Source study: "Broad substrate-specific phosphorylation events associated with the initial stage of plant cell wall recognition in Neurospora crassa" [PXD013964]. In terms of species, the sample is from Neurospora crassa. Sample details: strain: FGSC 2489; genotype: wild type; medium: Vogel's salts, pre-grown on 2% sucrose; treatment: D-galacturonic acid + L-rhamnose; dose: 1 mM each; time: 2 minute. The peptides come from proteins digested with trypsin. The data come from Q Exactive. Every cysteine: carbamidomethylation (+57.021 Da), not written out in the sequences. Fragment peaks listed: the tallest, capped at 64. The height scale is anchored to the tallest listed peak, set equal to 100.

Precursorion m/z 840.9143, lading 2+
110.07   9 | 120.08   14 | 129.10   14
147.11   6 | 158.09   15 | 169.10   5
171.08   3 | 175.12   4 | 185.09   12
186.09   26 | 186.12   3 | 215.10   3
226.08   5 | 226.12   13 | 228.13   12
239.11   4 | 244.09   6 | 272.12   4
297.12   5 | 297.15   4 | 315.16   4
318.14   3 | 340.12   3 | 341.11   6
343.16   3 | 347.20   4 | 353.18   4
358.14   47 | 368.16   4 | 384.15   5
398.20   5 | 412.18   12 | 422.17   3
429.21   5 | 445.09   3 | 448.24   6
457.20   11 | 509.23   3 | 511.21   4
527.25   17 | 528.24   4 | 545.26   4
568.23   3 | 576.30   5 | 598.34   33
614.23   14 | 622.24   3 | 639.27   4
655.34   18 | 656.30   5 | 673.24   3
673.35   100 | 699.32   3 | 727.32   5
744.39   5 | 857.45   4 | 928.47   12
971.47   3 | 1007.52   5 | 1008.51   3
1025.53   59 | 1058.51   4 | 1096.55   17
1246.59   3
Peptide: NAGDVQAPSPAPGATAEK
P(correct): 99%
Not ruled out: n/a
Mods: none | Intensity explained: 73% | Backbone bonds with an ion: 12 of 17 | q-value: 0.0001 | From protein: Altered inheritance of mitochondria protein 21 (NCU04757, Q7S696) | Residues: 202-219 | Precursor neutral mass: 1679.814 Da | Residues whose order the peaks leave open: N1-A2, G3-D4, S9-P10, G13-A14, A16-E17
Annotated peaks: y1 at 147.11 | y3 at 347.20 | y4 at 448.24 | y6 at 576.30 | y7 at 673.35 | y8 at 744.39 | y10 at 928.47 | y11 at 1025.53 | y12 at 1096.55 | b2 at 186.09 | b4 at 358.14 | b5 at 457.20 | b7 at 656.30 | y1-H2O at 129.10 | y7-H2O at 655.34 | y11-H2O at 1007.52 | y11-NH3 at 1008.51 | b3-NH3 at 226.08 | b4-H2O at 340.12 | b4-NH3 at 341.11 | b6-NH3 at 568.23 | b7-NH3 at 639.27 | a2 at 158.09 | int AP at 169.10 | int PS at 185.09 | int DV at 215.10 | int APG at 226.12 | int VQ at 228.13 | int AGD at 244.09 | int GDV at 272.12 | int QAP at 297.15 | int DVQ at 343.16 | int APSP at 353.18 | int PGATA at 398.20 | int PGATAE at 527.25